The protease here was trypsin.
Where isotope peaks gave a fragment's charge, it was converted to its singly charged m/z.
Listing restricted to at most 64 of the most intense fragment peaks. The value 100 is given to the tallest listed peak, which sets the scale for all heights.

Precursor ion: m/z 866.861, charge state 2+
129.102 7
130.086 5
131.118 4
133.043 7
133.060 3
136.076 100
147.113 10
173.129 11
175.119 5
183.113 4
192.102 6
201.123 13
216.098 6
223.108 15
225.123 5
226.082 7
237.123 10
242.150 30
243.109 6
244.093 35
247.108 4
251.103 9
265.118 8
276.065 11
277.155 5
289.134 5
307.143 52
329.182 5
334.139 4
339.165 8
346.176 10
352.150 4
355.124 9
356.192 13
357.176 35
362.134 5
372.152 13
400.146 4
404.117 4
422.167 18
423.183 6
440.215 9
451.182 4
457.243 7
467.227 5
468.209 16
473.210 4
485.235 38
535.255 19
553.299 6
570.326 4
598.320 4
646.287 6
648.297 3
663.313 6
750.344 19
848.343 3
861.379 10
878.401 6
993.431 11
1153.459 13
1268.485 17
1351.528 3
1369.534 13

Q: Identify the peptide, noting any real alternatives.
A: LSYTDC[+57.0215]DQSQLDC[+57.0215]K
Match probability: 99%

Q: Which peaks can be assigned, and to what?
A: y1-18 at 129.102, y1-17 at 130.086, imm. C(cam) at 133.043, imm. Y at 136.076, y1 at 147.113, a2 at 173.129, b2-18 at 183.113, b2 at 201.123, internal QS at 216.098, internal SY-28 at 223.108, internal YT-28 at 237.123, internal QL at 242.150, internal DQ at 244.093, internal YT-18 at 247.108, internal SY at 251.103, internal YT at 265.118, internal DC[+57.0215] at 276.065, y2-18 at 289.134, y2 at 307.143, internal SQL at 329.182, internal SYT-18 at 334.139, b3-18 at 346.176, internal SYT at 352.150, internal QLD at 357.176, y3 at 422.167, internal QSQL at 457.243, y4 at 535.255, y5-17 at 646.287, y5 at 663.313, y6 at 750.344, y7-17 at 861.379, y7 at 878.401, y8 at 993.431, y9 at 1153.459, y10 at 1268.485, y11-18 at 1351.528, y11 at 1369.534